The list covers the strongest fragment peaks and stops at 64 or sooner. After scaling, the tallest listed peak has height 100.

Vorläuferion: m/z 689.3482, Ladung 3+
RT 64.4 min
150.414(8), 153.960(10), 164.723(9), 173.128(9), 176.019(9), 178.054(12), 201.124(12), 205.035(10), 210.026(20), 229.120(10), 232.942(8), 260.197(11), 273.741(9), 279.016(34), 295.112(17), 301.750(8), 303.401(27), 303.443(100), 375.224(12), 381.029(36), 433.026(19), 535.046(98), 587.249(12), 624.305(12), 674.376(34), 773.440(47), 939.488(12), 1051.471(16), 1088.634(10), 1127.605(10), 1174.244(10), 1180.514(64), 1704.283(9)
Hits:
1. STYIREDADEIVDLADLK: good
Chemical formula: C89H144N22O34
Theoretical neutral mass: 2065.0215 Da
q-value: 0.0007
Precursor neutral mass: 2065.023 Da
Residues the ladder does not order: S1-T2, Y3-D9, D13-A15, L17-K18
Peak identities: 260.20 y2, 375.22 y3, 674.38 y6, 773.44 y7, 939.49 y16++, 1051.47 b9, 1180.51 b10

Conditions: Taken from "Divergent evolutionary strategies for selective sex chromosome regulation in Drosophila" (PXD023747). Sample from Drosophila virilis. FLAG pull-down; on-bead trypsin digestion, reduction, alkylation, desalting; Ultimate 3000 nanoLC, 15 cm ReproSil C18-AQ column, 50-min acetonitrile gradient; Q Exactive HF, data-dependent top-10 acquisition, label-free. Proteolysis: trypsin. The fragmentation method was HCD, and the measurements were made on Q Exactive HF.